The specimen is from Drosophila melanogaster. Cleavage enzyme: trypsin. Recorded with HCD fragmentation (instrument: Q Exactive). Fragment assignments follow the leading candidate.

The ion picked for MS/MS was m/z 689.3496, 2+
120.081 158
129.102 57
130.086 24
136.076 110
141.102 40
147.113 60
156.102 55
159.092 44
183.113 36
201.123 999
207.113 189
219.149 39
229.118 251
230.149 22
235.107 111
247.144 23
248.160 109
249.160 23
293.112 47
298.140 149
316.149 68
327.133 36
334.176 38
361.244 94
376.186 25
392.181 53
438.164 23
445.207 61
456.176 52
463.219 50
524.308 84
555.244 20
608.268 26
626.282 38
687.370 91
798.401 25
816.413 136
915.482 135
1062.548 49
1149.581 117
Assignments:
y1 +K	147.113
y2 +T	248.160
y3 +L	361.244
y4 +Y	524.308
y5 +Y	687.370
y6 +E	816.413
y7 +V	915.482
y8 +F	1062.548
y9 +S	1149.581
b2 +DI	229.118
b3 +S	316.149
b4 +F	463.219
y1-H2O	129.102
y1-NH3	130.086
y2-H2O	230.149
y6-H2O	798.401
b3-H2O	298.140
b4-H2O	445.207
a2	201.123
int. SF-CO	207.113
int. FV-CO	219.149
int. SF	235.107
int. FV	247.144
int. EY	293.112
int. YY	327.133
int. SFV	334.176
int. FVE	376.186
int. VEY	392.181
int. EYY-H2O	438.164
int. EYY	456.176
int. VEYY	555.244
Imm-F	120.081
Imm-Y	136.076
Candidates, best first:
  DISFVEYYLTK [0.99]
PTMs: none | Intensity explained: 93% | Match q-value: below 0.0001 | Protein match: Protein piwi (piwi, Q9VKM1) | Location: 321-331 | Organism: Drosophila melanogaster | Precursor neutral mass: 1376.685 Da | Stretches of unproven order: D1-I2